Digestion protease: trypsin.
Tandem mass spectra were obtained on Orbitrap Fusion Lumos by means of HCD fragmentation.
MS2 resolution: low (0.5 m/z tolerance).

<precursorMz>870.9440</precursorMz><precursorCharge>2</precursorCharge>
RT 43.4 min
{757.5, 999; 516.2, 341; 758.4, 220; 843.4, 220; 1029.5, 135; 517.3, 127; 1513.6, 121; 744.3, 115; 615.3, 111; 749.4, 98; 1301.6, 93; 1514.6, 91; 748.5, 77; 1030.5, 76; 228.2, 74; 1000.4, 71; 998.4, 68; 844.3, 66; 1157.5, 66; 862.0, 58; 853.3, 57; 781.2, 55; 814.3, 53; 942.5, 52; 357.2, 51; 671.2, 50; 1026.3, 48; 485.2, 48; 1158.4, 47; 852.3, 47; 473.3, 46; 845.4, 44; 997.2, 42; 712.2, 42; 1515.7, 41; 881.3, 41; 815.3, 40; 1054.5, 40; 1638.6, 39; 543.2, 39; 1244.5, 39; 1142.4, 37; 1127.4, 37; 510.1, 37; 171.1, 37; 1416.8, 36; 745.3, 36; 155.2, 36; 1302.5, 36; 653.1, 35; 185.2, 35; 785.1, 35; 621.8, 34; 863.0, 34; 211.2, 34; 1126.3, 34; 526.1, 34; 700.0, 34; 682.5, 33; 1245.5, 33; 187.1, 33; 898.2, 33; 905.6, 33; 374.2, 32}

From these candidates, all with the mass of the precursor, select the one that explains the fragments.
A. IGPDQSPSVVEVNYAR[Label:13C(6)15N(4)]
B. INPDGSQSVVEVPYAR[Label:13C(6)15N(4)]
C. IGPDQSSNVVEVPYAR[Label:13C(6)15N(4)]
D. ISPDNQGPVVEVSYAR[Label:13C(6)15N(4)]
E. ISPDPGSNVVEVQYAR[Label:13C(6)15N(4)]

Choice B, INPDGSQSVVEVPYAR[Label:13C(6)15N(4)].

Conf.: 0.99
Peak assignments:
* 185.2 = y1+
* 211.2 = b2-NH3+
* 228.2 = b2+
* 516.2 = y4+
* 517.3 = y4+ iso1
* 615.3 = y5+
* 712.2 = b7+
* 744.3 = y6+
* 745.3 = y6+ iso1
* 757.5 = y14++
* 781.2 = b8-H2O+
* 814.3 = y15++
* 843.4 = y7+
* 844.3 = y7+ iso1
* 862.0 = prec-H2O++
* 881.3 = b9-NH3+
* 898.2 = b9+
* 942.5 = y8+
* 1029.5 = y9+
* 1030.5 = y9+ iso1
* 1126.3 = b11+
* 1157.5 = y10+
* 1158.4 = y10+ iso1
* 1244.5 = y11+
* 1245.5 = y11+ iso1
* 1301.6 = y12+
* 1302.5 = y12+ iso1
* 1513.6 = y14+
* 1514.6 = y14+ iso1